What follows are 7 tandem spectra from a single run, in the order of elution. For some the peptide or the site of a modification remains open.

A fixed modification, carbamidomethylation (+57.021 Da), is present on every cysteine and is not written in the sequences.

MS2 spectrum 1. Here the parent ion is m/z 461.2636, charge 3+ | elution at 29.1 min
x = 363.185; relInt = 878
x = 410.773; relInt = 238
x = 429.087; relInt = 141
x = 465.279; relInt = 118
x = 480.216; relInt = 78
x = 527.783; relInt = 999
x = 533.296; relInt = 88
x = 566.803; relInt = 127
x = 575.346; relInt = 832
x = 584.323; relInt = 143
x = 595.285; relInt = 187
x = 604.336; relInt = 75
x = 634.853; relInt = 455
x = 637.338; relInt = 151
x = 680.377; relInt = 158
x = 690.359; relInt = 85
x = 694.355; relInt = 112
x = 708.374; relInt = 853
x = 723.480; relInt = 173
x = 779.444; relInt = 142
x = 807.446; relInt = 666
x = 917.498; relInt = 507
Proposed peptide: ITLHGDAVLVSEK
Posterior probability: 0.99
Matched intensity: 83%; Bonds covered: 8 of 12; Observed mass: 1380.769 Da; Order taken from the database: G5-D6, L9-V10, S11-K13
Assignments:
x = 363.185; relInt = 878; ann = y3
x = 410.773; relInt = 238; ann = ?
x = 429.087; relInt = 141; ann = ?
x = 465.279; relInt = 118; ann = b4
x = 480.216; relInt = 78; ann = ?
x = 527.783; relInt = 999; ann = y10++
x = 533.296; relInt = 88; ann = ?
x = 566.803; relInt = 127; ann = ?
x = 575.346; relInt = 832; ann = y5
x = 584.323; relInt = 143; ann = y11++
x = 595.285; relInt = 187; ann = ?
x = 604.336; relInt = 75; ann = ?
x = 634.853; relInt = 455; ann = y12++
x = 637.338; relInt = 151; ann = b6
x = 680.377; relInt = 158; ann = a7
x = 690.359; relInt = 85; ann = b7-H2O
x = 694.355; relInt = 112; ann = ?
x = 708.374; relInt = 853; ann = b7
x = 723.480; relInt = 173; ann = ?
x = 779.444; relInt = 142; ann = a8
x = 807.446; relInt = 666; ann = b8
x = 917.498; relInt = 507; ann = y9

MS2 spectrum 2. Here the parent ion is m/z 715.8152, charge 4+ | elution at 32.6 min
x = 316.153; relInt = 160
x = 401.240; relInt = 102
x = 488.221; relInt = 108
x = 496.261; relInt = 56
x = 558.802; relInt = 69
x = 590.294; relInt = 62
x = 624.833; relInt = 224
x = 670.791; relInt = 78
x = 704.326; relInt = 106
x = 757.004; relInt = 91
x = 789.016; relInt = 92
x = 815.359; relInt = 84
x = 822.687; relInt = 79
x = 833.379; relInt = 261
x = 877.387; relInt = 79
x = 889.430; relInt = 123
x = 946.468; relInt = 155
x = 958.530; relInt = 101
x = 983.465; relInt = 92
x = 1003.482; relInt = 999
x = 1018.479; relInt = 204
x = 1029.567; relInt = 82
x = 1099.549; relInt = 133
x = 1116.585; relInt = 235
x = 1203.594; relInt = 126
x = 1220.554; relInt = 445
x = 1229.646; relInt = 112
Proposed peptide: no reliable match
Observed mass: 2859.232 Da

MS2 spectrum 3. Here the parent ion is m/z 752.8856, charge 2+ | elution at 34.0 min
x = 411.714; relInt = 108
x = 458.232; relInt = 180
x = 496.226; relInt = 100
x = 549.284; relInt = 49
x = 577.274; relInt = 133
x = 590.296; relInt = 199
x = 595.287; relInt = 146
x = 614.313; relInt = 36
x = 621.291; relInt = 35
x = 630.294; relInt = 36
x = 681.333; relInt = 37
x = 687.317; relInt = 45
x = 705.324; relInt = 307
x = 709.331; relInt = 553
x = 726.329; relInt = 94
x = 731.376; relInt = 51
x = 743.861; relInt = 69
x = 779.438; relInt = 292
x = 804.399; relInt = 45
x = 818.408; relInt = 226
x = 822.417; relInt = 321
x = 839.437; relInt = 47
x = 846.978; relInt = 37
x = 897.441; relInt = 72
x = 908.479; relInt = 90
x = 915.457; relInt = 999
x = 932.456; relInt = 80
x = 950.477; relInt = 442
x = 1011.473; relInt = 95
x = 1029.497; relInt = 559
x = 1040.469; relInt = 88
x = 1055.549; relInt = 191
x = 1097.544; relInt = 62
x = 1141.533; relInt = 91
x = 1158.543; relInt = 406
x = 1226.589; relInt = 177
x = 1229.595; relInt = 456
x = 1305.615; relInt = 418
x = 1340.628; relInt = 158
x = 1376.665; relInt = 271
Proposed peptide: unassigned
Observed mass: 1503.757 Da

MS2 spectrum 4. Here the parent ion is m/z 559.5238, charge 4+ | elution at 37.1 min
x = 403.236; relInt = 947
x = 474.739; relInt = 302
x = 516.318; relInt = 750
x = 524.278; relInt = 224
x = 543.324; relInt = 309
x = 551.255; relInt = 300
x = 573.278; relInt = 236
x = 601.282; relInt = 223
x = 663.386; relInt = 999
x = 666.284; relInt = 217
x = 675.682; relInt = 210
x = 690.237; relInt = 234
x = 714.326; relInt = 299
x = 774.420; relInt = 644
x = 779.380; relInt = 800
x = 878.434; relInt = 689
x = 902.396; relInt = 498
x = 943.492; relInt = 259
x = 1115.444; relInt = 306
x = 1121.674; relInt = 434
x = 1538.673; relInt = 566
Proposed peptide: unidentified
Observed mass: 2234.066 Da

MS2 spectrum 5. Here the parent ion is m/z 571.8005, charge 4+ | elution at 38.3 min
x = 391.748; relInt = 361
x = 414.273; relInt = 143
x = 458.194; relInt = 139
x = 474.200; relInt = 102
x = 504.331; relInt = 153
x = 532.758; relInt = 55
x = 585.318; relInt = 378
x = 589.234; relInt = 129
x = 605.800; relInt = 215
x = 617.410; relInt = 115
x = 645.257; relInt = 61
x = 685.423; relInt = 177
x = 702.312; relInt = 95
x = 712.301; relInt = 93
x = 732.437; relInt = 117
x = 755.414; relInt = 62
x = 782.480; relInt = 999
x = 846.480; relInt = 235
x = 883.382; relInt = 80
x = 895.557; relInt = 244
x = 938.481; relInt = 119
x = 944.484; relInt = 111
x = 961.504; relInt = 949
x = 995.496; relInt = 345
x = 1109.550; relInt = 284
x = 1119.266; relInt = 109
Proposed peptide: no confident match
Observed mass: 2283.173 Da

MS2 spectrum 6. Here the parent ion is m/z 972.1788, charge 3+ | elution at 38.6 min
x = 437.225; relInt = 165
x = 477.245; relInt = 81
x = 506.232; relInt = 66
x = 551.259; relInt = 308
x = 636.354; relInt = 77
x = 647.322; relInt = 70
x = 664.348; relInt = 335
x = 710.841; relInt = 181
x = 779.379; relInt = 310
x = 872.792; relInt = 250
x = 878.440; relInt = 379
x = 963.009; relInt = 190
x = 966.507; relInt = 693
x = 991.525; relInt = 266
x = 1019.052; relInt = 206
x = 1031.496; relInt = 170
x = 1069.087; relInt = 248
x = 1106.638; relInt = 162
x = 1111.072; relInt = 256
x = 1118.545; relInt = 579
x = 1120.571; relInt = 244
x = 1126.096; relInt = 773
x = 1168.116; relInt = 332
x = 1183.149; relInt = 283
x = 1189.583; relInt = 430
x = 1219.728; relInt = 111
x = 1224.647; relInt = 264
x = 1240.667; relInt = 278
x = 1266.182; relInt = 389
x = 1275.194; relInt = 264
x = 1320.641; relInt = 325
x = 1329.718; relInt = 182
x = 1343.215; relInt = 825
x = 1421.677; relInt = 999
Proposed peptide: no peptide assigned
Observed mass: 2913.515 Da

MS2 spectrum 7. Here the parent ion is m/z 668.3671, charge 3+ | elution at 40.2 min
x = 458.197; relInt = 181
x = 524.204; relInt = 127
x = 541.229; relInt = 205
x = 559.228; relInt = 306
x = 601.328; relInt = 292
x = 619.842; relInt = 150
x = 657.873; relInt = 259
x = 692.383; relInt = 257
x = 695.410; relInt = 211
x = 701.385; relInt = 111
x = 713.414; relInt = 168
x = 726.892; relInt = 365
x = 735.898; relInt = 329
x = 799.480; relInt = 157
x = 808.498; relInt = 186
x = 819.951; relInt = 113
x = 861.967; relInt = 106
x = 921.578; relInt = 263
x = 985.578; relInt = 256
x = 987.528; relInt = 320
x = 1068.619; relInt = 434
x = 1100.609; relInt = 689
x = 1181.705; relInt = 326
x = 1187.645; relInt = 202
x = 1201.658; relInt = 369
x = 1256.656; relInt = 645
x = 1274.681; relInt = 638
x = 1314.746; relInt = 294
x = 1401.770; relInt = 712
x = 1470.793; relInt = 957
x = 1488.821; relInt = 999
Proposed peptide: unknown
Observed mass: 2002.079 Da

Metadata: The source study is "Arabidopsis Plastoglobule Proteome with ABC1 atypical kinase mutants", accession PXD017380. The sample was sourced from Arabidopsis thaliana. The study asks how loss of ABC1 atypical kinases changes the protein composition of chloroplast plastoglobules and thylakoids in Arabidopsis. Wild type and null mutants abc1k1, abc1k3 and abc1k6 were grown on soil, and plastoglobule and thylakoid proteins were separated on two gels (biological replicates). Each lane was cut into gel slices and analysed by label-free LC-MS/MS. Sample details: strain: Col-0; time: 2.5 weeks growth; medium: soil, 16 hour photoperiod. Digestion was done with trypsin. Instrument = Q Exactive.